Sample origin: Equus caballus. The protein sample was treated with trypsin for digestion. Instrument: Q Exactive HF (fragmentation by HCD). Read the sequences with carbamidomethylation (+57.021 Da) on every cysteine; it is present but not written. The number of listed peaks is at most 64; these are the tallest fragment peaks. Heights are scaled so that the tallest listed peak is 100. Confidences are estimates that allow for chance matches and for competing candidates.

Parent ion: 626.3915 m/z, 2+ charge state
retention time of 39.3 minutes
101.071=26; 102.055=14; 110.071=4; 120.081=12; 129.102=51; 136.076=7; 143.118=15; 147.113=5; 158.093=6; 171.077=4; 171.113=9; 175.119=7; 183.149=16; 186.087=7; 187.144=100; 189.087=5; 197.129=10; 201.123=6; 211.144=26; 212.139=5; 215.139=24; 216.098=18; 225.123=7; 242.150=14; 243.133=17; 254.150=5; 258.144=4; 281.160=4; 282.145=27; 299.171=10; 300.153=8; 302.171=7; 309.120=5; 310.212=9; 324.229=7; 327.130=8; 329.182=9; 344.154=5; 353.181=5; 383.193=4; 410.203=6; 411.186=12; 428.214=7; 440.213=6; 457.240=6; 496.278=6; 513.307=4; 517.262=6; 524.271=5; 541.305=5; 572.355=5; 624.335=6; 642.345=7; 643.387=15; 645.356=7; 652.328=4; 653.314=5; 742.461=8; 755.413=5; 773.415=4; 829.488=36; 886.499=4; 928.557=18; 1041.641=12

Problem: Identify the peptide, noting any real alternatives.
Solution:
#1 LPLVSVALVQGR: almost certain

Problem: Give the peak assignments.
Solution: 829.488 = y8, 211.144 = b2, 101.071 = imm(Q), 928.557 = y9, 183.149 = a2, 643.387 = y6, 1041.641 = y10, 310.212 = PLV internal, 742.461 = y7, 324.229 = b3, 175.119 = y1, 158.093 = y1-NH3, 572.355 = y5, 258.144 = SVA internal

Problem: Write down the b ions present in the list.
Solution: b2 and b3.